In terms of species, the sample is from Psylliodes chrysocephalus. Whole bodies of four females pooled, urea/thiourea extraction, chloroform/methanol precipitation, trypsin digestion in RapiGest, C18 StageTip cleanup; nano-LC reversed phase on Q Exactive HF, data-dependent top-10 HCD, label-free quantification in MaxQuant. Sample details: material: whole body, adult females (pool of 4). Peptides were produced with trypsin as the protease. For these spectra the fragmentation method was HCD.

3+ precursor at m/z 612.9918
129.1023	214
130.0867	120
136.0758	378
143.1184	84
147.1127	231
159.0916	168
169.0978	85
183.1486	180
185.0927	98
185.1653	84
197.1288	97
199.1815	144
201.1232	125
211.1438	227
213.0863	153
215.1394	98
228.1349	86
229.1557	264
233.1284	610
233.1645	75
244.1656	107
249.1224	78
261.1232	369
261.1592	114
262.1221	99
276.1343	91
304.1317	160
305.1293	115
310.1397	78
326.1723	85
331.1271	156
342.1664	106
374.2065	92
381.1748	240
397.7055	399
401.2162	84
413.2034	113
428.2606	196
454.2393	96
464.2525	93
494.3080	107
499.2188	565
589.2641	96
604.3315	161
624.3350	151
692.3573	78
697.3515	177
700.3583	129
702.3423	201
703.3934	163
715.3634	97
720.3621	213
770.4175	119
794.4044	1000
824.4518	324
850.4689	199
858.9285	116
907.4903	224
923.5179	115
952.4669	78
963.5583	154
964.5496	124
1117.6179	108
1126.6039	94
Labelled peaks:
147.11	y1
697.35	y6
794.40	y7
397.71	y7++
907.49	y8
454.24	y8++
1117.62	y10
249.12	b2
720.36	b7
129.10	y1-H2O
130.09	y1-NH3
464.25	y4-H2O
589.26	b6-H2O
702.34	b7-H2O
692.36	a7
Matches:
1) FTDVGSIPILPSQSFTK, probable
Formula: C85H133N19O26 | Precursor error: -7.3 ppm | Bonds covered: 6 of 16 | Protein match: glutamate dehydrogenase [NAD(P)(+)] (PSYICH_LOCUS13718, A0A9P0D849) | Residues: 475-491 | Precursor neutral mass: 1835.954 Da